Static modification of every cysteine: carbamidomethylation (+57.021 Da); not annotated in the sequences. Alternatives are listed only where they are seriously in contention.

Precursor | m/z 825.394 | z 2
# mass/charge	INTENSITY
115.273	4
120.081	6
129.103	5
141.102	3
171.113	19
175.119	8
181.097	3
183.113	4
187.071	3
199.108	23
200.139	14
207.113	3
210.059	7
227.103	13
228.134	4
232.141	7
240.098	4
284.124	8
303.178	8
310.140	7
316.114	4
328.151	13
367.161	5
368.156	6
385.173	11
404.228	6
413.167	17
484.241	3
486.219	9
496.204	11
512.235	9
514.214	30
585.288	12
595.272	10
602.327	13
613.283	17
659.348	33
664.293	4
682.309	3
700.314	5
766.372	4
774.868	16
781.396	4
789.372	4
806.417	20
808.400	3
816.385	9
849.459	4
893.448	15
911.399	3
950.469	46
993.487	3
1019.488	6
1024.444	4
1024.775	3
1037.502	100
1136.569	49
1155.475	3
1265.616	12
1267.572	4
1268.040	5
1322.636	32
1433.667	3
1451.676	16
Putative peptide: TPEGEVSGSFGPTTAGR (high, 99%)
Bonds covered: 15 of 16
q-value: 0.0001
Precursor neutral mass: 1648.773 Da
Order not shown by the fragments: P12-T13
Peak labels: 175.119 y1, 232.141 y2, 303.178 y3, 404.228 y4, 602.327 y6, 659.348 y7, 806.417 y8, 893.448 y9, 950.469 y10, 1037.502 y11, 1136.569 y12, 1265.616 y13, 1322.636 y14, 1451.676 y15, 774.868 y16^2, 199.108 b2, 328.151 b3, 385.173 b4, 514.214 b5, 613.283 b6, 700.314 b7, 1019.488 y11-H2O, 1433.667 y15-H2O, 181.097 b2-H2O, 310.140 b3-H2O, 367.161 b4-H2O, 496.204 b5-H2O, 595.272 b6-H2O, 682.309 b7-H2O, 171.113 a2, 486.219 a5, 585.288 a6, 816.385 precursor-H2O^2, 187.071 EG internal, 227.103 PE internal, 284.124 PEG internal, 316.114 EGE internal, 413.167 PEGE internal, 512.235 PEGEV internal, 120.081 Imm-F

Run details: Source species: Toxoplasma gondii GT1. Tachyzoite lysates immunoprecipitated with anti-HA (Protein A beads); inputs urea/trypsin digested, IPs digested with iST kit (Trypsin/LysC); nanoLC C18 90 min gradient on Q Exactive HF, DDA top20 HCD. The sample: material: tachyzoites. Protease: trypsin.